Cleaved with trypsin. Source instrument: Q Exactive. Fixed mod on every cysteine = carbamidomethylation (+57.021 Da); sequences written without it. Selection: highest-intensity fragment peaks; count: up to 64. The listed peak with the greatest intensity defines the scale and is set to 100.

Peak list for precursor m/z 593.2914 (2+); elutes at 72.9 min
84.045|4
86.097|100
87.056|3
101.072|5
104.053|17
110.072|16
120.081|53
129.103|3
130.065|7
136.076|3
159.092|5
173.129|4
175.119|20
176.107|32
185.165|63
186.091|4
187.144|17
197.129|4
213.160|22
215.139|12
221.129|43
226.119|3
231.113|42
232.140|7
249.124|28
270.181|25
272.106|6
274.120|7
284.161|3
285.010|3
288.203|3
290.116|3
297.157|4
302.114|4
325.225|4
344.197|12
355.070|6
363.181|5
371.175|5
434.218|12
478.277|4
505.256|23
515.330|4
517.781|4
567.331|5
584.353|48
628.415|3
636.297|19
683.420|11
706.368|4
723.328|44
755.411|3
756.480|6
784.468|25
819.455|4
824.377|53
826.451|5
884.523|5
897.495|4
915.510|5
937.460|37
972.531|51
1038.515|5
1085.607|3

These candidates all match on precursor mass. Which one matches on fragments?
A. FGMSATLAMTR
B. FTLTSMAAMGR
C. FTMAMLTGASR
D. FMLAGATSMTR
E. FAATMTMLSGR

It is B, FTLTSMAAMGR.

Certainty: 99%
Ion assignments: imm. L/I = 86.097 | imm. M = 104.053 | imm. F = 120.081 | y1 = 175.119 | int(TL-CO) = 187.144 | int(TL-H2O) = 197.129 | int(TL) = 215.139 | a2 = 221.129 | b2-H2O = 231.113 | y2 = 232.140 | b2 = 249.124 | int(SMA-H2O) = 272.106 | int(MAA) = 274.120 | int(SMA) = 290.116 | b3-H2O = 344.197 | y3 = 363.181 | y4 = 434.218 | y5 = 505.256 | y6 = 636.297 | y7 = 723.328 | y8 = 824.377 | y9 = 937.460 | y10 = 1038.515
Probable second peptide in the scan: VLGMTVPQALR, 2+, precursor 592.84. Ions: b2 = 213.160 | b3 = 270.181 | y2 = 288.203 | y5 = 584.353 | y6 = 683.420 | y7 = 784.468 | b8 = 826.451 | y8 = 915.510 | y9 = 972.531